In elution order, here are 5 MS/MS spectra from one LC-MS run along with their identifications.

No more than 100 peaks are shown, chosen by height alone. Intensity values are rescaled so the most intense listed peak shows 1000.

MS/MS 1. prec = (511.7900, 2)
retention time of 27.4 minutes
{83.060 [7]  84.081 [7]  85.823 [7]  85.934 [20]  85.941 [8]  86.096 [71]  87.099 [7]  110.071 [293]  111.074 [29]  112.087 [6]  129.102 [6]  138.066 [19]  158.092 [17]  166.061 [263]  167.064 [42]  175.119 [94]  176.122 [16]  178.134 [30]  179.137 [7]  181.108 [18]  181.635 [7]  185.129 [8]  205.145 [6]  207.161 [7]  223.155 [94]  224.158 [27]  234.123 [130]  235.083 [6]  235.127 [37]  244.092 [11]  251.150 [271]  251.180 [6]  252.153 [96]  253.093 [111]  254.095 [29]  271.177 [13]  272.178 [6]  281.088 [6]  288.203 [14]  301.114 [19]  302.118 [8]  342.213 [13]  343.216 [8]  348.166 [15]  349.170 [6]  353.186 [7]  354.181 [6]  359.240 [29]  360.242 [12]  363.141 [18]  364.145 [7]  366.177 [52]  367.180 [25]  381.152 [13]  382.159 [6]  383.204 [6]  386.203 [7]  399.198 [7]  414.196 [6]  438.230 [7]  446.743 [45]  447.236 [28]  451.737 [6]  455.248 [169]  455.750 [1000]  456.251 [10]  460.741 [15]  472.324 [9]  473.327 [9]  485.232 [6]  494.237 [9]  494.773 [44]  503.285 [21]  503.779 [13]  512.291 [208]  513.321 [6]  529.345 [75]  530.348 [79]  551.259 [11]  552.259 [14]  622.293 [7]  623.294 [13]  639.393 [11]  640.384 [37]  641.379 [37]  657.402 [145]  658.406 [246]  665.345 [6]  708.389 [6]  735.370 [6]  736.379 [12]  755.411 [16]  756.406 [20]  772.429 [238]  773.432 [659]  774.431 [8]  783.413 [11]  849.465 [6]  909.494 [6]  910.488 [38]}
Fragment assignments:
175.12: y1 +R
288.20: y2 +L
359.24: y3 +A
472.32: y4 +I
529.35: y5 +G
657.40: y6 +Q
772.43: y7 +D
909.49: y8 +H
455.25: y8(2+)
251.15: b2 +IH
366.18: b3 +D
494.24: b4 +Q
551.26: b5 +G
158.09: y1-NH3
271.18: y2-NH3
342.21: y3-NH3
755.41: y7-NH3
348.17: b3-H2O
223.16: a2
301.11: int. DQG
381.15: int. HDQ
414.20: int. DQGI
86.10: imm L/I
110.07: imm H
112.09: imm R-NH3
87.10: imm L/I iso1
111.07: imm H iso1
176.12: y1 iso1
224.16: a2 iso1
252.15: b2 iso1
302.12: int. DQG iso1
349.17: b3-H2O iso1
360.24: y3 iso1
367.18: b3 iso1
382.16: int. HDQ iso1
Possible identities:
1) IHDQGIALR (very strong, 99%)
Precursor neutral mass: 1021.565 Da; Peptide ends: one end was not made by the enzyme; Order not shown by the fragments: none

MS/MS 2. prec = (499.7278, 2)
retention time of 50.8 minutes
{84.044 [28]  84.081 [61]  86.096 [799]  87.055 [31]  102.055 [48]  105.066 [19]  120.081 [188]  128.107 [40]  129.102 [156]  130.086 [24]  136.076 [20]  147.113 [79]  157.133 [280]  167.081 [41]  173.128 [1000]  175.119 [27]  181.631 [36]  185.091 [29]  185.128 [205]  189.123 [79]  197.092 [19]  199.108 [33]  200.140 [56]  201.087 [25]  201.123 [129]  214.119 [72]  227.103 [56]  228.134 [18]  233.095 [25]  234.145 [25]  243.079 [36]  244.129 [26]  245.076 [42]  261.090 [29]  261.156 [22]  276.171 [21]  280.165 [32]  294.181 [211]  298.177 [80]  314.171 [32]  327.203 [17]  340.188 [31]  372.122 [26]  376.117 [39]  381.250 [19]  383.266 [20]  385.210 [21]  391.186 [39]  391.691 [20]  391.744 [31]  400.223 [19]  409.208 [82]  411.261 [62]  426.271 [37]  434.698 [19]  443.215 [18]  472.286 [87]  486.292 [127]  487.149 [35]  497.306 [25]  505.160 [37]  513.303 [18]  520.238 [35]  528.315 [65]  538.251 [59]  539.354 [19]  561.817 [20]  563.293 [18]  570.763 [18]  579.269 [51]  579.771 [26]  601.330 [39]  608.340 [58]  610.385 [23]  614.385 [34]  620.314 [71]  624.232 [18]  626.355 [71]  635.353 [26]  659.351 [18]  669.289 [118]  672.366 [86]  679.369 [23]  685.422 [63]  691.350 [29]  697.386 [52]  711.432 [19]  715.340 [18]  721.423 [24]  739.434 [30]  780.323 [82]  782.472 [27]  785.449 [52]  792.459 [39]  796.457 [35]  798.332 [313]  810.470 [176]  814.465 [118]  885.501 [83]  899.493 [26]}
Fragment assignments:
147.11: y1 +K
294.18: y2 +F
409.21: y3 +D
538.25: y4 +E
669.29: y5 +M
798.33: y6 +E
201.12: b2 +SI
129.10: y1-H2O
130.09: y1-NH3
276.17: y2-H2O
520.24: y4-H2O
780.32: y6-H2O
173.13: a2
233.10: int. EM-CO
243.08: int. EM-H2O
245.08: int. ED
261.09: int. EM
376.12: int. MED
505.16: int. EMED
84.04: imm E-H2O
84.08: imm K-NH3
86.10: imm L/I
102.06: imm E
120.08: imm F
Possible identities:
1) SIEMEDFK (very strong, 99%)
Precursor neutral mass: 997.441 Da; Peptide ends: one end was not made by the enzyme; Order not shown by the fragments: S1-I2

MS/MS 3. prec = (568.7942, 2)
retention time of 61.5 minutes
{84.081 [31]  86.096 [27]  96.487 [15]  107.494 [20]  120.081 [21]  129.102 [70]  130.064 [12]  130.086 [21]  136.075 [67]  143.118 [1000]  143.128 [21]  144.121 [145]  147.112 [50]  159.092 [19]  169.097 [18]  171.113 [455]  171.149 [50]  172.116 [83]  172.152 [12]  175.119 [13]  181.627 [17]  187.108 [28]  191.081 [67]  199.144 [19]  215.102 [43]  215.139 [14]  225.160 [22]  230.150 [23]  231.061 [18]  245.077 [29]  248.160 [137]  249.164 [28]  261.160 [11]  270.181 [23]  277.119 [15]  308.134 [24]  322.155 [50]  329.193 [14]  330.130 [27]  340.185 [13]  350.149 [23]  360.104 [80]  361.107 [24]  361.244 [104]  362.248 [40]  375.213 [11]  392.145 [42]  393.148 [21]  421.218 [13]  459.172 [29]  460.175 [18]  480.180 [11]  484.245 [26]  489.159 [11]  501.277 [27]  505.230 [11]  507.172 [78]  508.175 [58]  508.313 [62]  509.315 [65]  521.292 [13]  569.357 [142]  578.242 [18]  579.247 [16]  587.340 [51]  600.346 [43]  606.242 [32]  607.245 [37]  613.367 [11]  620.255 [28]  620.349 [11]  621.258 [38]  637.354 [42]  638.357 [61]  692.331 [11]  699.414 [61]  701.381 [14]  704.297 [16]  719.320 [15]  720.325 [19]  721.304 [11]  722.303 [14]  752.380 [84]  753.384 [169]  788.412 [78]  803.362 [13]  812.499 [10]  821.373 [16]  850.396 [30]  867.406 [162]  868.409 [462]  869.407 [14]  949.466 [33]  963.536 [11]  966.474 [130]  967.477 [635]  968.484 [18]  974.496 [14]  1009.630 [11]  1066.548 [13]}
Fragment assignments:
147.11: y1 +K
248.16: y2 +T
361.24: y3 +L
508.31: y4 +F
637.35: y5 +E
752.38: y6 +D
867.41: y7 +D
966.47: y8 +V
171.11: b2 +AV
270.18: b3 +V
129.10: y1-H2O
130.09: y1-NH3
230.15: y2-H2O
143.12: a2
171.15: int. VV-CO
187.11: int. VD-CO
199.14: int. VV
215.10: int. VD
215.14: int. LT
231.06: int. DD
245.08: int. DE
261.16: int. FL
277.12: int. EF
330.13: int. VDD
360.10: int. DDE
392.15: int. DEF
459.17: int. VDDE
505.23: int. DEFL
507.17: int. DDEF
84.08: imm K-NH3
86.10: imm L/I
120.08: imm F
144.12: a2 iso1
172.12: b2 iso1
172.15: int. VV-CO iso1
249.16: y2 iso1
361.11: int. DDE iso1
362.25: y3 iso1
393.15: int. DEF iso1
460.18: int. VDDE iso1
Possible identities:
1) AVVDDEFLTK (very strong, 99%)
Precursor neutral mass: 1135.574 Da; Peptide ends: one end was not made by the enzyme; Order not shown by the fragments: A1-V2

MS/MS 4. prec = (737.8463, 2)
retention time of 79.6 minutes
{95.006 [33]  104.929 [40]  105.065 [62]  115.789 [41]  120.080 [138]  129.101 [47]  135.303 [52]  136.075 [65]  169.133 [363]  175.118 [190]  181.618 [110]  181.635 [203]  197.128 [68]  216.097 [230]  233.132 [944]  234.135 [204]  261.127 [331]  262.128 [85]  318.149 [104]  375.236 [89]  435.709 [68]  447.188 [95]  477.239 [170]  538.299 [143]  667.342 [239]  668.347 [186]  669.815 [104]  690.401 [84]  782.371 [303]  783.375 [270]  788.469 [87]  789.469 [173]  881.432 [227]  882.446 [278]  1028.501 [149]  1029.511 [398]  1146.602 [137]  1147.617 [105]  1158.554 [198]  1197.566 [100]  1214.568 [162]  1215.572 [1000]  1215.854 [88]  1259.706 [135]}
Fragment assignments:
175.12: y1 +R
375.24: y3 +TV
538.30: y4 +Y
667.34: y5 +E
782.37: y6 +D
881.43: y7 +V
1028.50: y8 +F
1214.57: y10 +GE
261.13: b2 +M(+15.99)L
318.15: b3 +G
447.19: b4 +E
197.13: b2-CH4SO
233.13: a2
120.08: imm F
136.08: imm Y
234.14: a2 iso1
262.13: b2 iso1
668.35: y5 iso1
783.38: y6 iso1
Possible identities:
1) M(+15.99)LGEFVDEYTVR (very strong, 99%)
Precursor neutral mass: 1473.678 Da; Peptide ends: one end was not made by the enzyme; Order not shown by the fragments: M1-L2, T10-V11

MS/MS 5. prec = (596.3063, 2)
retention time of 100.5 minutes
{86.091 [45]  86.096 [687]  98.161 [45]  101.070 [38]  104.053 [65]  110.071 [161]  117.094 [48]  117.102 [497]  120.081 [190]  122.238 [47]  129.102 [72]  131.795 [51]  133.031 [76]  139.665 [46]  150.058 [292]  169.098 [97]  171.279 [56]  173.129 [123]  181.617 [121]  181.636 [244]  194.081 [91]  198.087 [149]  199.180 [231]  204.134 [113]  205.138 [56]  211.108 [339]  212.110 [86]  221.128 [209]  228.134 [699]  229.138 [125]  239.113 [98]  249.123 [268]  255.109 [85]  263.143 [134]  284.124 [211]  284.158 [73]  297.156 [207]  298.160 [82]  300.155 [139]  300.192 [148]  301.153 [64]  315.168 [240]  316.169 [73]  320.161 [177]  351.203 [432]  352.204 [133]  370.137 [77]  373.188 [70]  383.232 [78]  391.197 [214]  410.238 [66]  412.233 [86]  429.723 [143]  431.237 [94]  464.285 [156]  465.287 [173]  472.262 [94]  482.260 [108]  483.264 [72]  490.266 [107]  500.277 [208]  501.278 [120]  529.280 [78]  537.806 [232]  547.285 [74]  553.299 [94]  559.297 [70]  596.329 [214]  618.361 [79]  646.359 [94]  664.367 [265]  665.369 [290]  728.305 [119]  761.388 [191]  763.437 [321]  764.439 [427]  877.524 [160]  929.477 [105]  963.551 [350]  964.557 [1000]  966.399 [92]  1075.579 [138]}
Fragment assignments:
150.06: y1 +M
263.14: y2 +I
431.24: y4 +PA
249.12: b2 +TF
320.16: b3 +A
391.20: b4 +A
490.27: b5 +V
547.29: b6 +G
646.36: b7 +V
761.39: b8 +D
929.48: b10 +PA
316.17: y3-H2O
373.19: b4-H2O
472.26: b5-H2O
529.28: b6-H2O
221.13: a2
618.36: a7
228.13: int. AVG
284.12: int. DPA
86.10: imm L/I
104.05: imm M
120.08: imm F
229.14: int. AVG iso1
Possible identities:
1) TFAAVGVDPAIM (very strong, 99%)
Precursor neutral mass: 1190.598 Da; Peptide ends: one end was not made by the enzyme; Order not shown by the fragments: T1-F2, P9-A10

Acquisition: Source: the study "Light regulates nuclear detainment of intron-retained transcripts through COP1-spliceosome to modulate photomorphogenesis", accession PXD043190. The sample under study is from Arabidopsis thaliana. Recorded for this sample: genotype: DCS2 overexpression (YFP tag); treatment: immunoprecipitation bait DCS2 (YFP tag). The digesting enzyme was trypsin. The fragmentation method was HCD, and the measurements were made on Orbitrap Fusion.